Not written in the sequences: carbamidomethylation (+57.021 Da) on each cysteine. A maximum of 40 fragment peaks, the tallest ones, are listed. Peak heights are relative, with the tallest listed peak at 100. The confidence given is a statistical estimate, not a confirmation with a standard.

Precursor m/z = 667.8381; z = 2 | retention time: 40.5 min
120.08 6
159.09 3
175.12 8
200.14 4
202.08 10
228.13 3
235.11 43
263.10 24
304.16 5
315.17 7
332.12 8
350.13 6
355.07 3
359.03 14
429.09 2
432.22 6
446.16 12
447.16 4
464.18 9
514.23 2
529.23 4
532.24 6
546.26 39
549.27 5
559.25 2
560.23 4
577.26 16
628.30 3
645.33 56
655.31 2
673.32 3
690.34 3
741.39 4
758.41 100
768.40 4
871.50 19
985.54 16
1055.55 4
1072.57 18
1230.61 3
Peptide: N[Deamidated]FSNILVNQER
Match probability: 99%
Could also be: none
Mods: deamidation on N1; Molecular formula: C57H91N17O20; Calculated monoisotopic mass: 1333.6626 Da; Explained intensity: 91%; Species: Homo sapiens; Precursor neutral mass: 1333.662 Da
Fragment matches: 120.08 (Imm-F), 175.12 (y1), 200.14 (internal NI-28), 202.08 (internal SN), 228.13 (internal NI), 235.11 (a2), 263.10 (b2), 304.16 (y2), 315.17 (internal SNI), 332.12 (b3-18), 350.13 (b3), 432.22 (y3), 446.16 (b4-18), 464.18 (b4), 529.23 (y4-17), 546.26 (y4), 549.27 (a5), 559.25 (b5-18), 560.23 (b5-17), 577.26 (b5), 628.30 (y5-17), 645.33 (y5), 673.32 (b6-17), 690.34 (b6), 741.39 (y6-17), 758.41 (y6), 871.50 (y7), 985.54 (y8), 1055.55 (y9-17), 1072.57 (y9)

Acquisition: The biological source of the sample is Homo sapiens. Fragment ions were generated by HCD.